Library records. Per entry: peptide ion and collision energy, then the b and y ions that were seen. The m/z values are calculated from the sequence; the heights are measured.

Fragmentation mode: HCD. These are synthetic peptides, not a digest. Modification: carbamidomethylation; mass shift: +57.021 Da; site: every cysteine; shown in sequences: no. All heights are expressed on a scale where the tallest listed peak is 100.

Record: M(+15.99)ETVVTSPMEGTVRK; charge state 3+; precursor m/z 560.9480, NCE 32
147.1128 11 y1
277.0853 34 b2
280.6794 9 y5++
303.2139 3 y2
345.2007 2 y6++
378.1329 18 b3
402.2823 3 y3
459.2473 100 y8++
477.2014 9 b4
502.7633 42 y9++
503.3300 4 y4
553.2872 41 y10++
560.3515 93 y5
576.2698 17 b5
602.8214 46 y11++
652.3556 26 y12++
689.3940 80 y6
702.8794 17 y13++
767.4007 4 y14++
820.4346 37 y7
917.4873 66 y8
1004.5193 25 y9
1105.5670 32 y10
1204.6354 10 y11

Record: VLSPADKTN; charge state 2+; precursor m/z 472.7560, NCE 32
133.0608 8 y1
213.1598 81 b2
234.1084 4 y2
300.1918 17 b3
323.1638 98 y6++
362.2034 17 y3
366.6798 23 y7++
477.2303 28 y4
548.2675 38 y5
645.3203 71 y6
732.3522 100 y7
812.4512 1 b8
845.4363 5 y8

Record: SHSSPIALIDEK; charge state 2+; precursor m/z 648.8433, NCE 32
147.1128 8 y1
225.0982 100 b2
276.1554 17 y2
312.1302 18 b3
340.6718 1 b7++
391.1823 16 y3
397.2138 2 b8++
399.1623 7 b4
449.7658 1 y8++
496.2150 1 b5
504.2664 14 y4
605.3273 9 y11++
609.2991 3 b6
617.3505 11 y5
680.3362 8 b7
688.3876 12 y6
793.4203 9 b8
801.4716 3 y7
898.5244 26 y8
906.5043 3 b9
985.5565 20 y9
1021.5313 4 b10
1072.5885 40 y10
1150.5739 1 b11

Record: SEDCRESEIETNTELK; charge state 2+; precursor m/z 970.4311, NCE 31
147.1128 25 y1
260.1969 42 y2
389.2395 5 y3
490.2871 7 y4
604.3301 6 y5
705.3777 16 y6
725.7912 5 b12++
776.3150 13 b13++
777.2832 5 b6
804.8803 100 y13++
834.4203 16 y7
840.8363 17 b14++
862.3938 19 y14++
897.3784 5 b15++
947.5044 12 y8
993.3578 17 b8
1106.4419 32 b9
1163.5790 5 y10
1235.4845 32 b10
1450.5751 15 b12
1551.6228 6 b13
1680.6654 29 b14

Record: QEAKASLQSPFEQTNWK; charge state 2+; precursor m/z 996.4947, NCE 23
333.1921 15 y2
457.2405 23 b4
528.2776 32 b5
676.3413 33 y5
728.3937 30 b7
832.4255 44 y14++
856.4523 44 b8
867.9441 100 y15++
923.4420 24 b16++
932.4654 11 y16++
943.4843 39 b9
952.4523 9 y7
1049.5051 61 y8
1136.5371 80 y9
1264.5957 38 y10
1377.6797 11 y11
1444.7067 9 b13
1464.7118 39 y12
1535.7489 35 y13

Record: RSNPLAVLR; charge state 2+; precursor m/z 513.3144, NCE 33
175.1190 100 y1
228.1217 5 b4++
284.6637 10 b5++
288.2030 5 y2
320.1823 13 b6++
358.1833 19 b3
369.7165 5 b7++
458.3085 7 y4
568.3202 17 b5
639.3573 50 b6
668.4454 35 y6
738.4257 57 b7
782.4883 13 y7
851.5098 54 b8
869.5203 50 y8

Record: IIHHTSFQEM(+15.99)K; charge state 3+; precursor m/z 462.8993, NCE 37
147.1128 37 y1
212.0990 2 y3++
227.1754 15 b2
251.1503 100 b4++
276.1283 42 y4++
294.1482 60 y2
301.6741 3 b5++
345.1901 2 b6++
349.6625 1 y5++
364.2343 36 b3
418.7243 2 b7++
423.1908 14 y3
482.7536 2 b8++
501.2932 10 b4
512.2318 14 y8++
551.2494 11 y4
580.7613 11 y9++
602.3409 3 b5
637.3033 2 y10++
689.3729 5 b6
698.3178 11 y5
785.3498 13 y6
836.4413 2 b7
886.3975 17 y7
964.4999 1 b8
1023.4564 13 y8

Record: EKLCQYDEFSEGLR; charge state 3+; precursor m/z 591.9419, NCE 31
175.1190 10 y1
258.1448 3 b2
281.1532 3 y5++
288.2030 2 y2
330.1627 1 b5++
345.2245 37 y3
354.6874 5 y6++
371.2289 5 b3
469.2078 1 b7++
474.2671 30 y4
531.2595 4 b4
533.7291 1 b8++
561.2991 100 y5
607.2634 1 b9++
650.7794 1 b10++
659.3181 6 b5
702.2985 1 y11++
708.3675 45 y6
822.3815 2 b6
822.8879 1 y13++
837.4101 19 y7
937.4084 9 b7
952.4371 15 y8
1066.4509 11 b8
1115.5004 3 y9
1213.5194 1 b9
1243.5590 1 y10

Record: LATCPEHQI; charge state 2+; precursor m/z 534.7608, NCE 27
185.1284 54 b2
397.2194 18 y3
442.7002 16 y7++
469.2134 25 b8++
526.2620 20 y4
623.3148 100 y5
783.3454 28 y6
884.3931 69 y7
955.4302 39 y8

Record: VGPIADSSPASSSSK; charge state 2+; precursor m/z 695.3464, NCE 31
147.1128 4 y1
157.0972 3 b2
234.1448 4 y2
254.1499 23 b3
321.1768 6 y3
367.2340 10 b4
408.2089 9 y4
438.2711 12 b5
495.2409 10 y5
553.2980 5 b6
566.2780 3 y6
568.7751 1 y12++
617.3015 86 y13++
640.3301 2 b7
645.8123 23 y14++
663.3308 42 y7
727.3621 2 b8
750.3629 20 y8
837.3948 35 y9
952.4218 65 y10
1023.4589 100 y11
1136.5430 14 y12
1233.5957 3 y13
1290.6172 4 y14